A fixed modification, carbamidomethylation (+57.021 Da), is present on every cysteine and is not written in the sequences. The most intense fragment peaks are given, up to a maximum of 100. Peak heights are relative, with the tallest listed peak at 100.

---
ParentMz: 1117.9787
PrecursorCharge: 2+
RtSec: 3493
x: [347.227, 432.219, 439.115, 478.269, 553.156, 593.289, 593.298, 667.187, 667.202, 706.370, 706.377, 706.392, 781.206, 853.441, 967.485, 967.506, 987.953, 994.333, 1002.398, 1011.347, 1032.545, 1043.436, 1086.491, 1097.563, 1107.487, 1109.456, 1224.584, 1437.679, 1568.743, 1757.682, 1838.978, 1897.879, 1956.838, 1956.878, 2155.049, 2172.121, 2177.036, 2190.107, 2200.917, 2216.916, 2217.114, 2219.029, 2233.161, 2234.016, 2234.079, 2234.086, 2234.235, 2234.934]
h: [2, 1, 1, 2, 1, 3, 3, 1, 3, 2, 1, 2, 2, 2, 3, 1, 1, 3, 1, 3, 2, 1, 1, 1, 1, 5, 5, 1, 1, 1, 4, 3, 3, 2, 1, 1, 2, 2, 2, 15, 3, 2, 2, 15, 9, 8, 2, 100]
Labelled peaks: 2234.934 parent, 1224.584 y10, 1109.456 parent-NH3 2+, 593.298 y5, 994.333 b8-NH3, 667.202 b5, 1011.347 b8, 967.485 y8, 478.269 y4, 781.206 b6-NH3, 853.441 y7, 347.227 y3, 1956.878 y16, 1568.743 y13, 1757.682 b14, 439.115 b3, 1437.679 y12, 706.377 y6, 553.156 b4
Possible sequences:
  M(ox)MCNNMNVEQNFLDMISK 55%
  MM(ox)CNNMNVEQNFLDMISK 45%
The site of the modification is ambiguous.

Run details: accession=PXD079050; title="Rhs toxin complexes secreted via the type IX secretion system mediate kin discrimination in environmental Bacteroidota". Sample origin: Chryseobacterium nematophagum. The sample: material: culture supernatant (secreted proteins); time: overnight culture; extract: TCA precipitation. Digestion protease: trypsin. Spectrometer: timsTOF HT.